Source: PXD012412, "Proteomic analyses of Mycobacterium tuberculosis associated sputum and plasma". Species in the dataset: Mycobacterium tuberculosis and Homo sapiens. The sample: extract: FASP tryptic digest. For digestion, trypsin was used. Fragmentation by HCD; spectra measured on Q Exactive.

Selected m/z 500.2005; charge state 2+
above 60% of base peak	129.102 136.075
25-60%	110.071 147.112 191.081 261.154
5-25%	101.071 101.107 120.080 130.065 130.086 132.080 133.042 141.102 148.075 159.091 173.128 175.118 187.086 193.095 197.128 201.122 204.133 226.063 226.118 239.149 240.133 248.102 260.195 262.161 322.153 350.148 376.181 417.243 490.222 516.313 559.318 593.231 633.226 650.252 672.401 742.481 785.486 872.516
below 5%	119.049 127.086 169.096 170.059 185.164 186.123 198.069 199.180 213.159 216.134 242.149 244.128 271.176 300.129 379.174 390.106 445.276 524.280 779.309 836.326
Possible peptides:
  YWC[Carbamidomethyl]ND[Carbamidomethyl]GK	75%
Observed mass: 998.386 Da
Fragment ions: y1-H2O at 129.102, immonium Y at 136.075, y1 at 147.112, y1-NH3 at 130.086, a2 at 322.153, immonium W at 159.091, y5 at 650.252, y2 at 204.133, immonium C(cam) at 133.042, y3 at 376.181, y4 at 490.222, y5-NH3 at 633.226, b2 at 350.148, immonium K at 101.107, y2-H2O at 186.123, y6 at 836.326